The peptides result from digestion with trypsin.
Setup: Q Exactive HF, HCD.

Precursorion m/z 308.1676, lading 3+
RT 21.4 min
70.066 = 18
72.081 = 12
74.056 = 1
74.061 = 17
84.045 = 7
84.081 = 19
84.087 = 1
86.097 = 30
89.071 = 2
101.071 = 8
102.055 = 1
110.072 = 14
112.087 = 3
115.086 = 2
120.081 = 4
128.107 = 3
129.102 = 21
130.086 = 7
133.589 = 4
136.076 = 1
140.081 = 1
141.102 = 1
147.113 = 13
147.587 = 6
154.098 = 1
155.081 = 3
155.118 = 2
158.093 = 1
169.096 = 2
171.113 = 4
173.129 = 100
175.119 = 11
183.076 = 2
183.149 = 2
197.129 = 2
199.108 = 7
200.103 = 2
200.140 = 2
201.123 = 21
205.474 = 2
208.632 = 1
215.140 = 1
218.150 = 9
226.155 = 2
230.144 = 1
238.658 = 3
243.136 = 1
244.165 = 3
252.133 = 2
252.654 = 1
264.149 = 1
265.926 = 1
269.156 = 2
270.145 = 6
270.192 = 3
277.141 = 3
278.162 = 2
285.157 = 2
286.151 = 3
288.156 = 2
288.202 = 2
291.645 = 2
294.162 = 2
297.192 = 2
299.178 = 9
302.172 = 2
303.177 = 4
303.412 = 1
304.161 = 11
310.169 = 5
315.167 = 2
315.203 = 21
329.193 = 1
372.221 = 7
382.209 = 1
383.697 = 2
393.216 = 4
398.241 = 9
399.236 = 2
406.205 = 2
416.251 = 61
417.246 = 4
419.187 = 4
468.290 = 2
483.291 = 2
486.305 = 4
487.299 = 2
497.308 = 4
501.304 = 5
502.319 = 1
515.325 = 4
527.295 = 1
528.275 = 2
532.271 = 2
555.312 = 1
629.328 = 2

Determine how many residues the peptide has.
Number of residues: 7.

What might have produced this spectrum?
HRPLDER
ID confidence: near certain

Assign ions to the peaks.
y1 +R (175.119), y2 +E (304.161), y3 +D (419.187), y4 +L (532.271), y5 +P (629.328), y5++ (315.167), y6++ +R (393.216), b2 +HR (294.162), b2++ (147.587), b4++ +PL (252.654), b5++ +D (310.169), y1-NH3 (158.093), y2-H2O (286.151), b2-NH3 (277.141), Imm-P (70.066), Imm-E-H2O (84.045), Imm-L/I (86.097), Imm-E (102.055), Imm-H (110.072), Imm-R-NH3 (112.087)

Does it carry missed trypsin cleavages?
It has none.

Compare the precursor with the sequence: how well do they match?
Calculated m/z 308.1666 implies an error of +3.1 ppm.

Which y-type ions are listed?
y1, y2, y3, y4, y5 and y6.